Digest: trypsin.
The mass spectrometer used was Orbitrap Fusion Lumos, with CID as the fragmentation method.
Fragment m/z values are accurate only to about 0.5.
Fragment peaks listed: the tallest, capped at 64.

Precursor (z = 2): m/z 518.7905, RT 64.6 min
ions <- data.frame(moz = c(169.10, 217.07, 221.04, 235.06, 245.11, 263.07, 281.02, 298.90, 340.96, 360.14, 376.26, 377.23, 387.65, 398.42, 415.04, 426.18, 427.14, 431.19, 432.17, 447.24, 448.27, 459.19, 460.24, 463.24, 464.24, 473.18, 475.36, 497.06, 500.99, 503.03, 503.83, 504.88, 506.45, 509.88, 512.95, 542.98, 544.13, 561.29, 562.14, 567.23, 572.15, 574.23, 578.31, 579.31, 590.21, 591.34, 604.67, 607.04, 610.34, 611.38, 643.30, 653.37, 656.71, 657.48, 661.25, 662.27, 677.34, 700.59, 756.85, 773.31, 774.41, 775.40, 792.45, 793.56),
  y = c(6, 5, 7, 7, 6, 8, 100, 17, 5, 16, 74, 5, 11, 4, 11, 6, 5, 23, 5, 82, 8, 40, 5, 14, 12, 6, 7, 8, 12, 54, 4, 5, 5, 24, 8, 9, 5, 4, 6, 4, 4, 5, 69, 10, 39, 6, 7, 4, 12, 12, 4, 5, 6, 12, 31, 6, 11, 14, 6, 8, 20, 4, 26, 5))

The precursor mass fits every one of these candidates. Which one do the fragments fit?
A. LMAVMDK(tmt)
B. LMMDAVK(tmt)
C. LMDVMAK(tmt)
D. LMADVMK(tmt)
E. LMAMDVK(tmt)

C = LMDVMAK(tmt). Number of matched b and y ions: 5 for A, 6 for B, 10 for C, 5 for D and 8 for E.

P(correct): 98%
Assigned peaks: 376.26 (y1), 447.24 (y2), 578.31 (y3), 677.34 (y4), 792.45 (y5), 245.11 (b2), 360.14 (b3), 459.19 (b4), 590.21 (b5), 661.25 (b6), 561.29 (y3-NH3), 774.41 (y5-H2O), 572.15 (b5-H2O), 643.30 (b6-H2O), 217.07 (a2), 431.19 (a4), 509.88 (prec-H2O 2+), 377.23 (y1 M+1), 448.27 (y2 M+1), 460.24 (b4 M+1), 579.31 (y3 M+1), 591.34 (b5 M+1), 662.27 (b6 M+1), 793.56 (y5 M+1)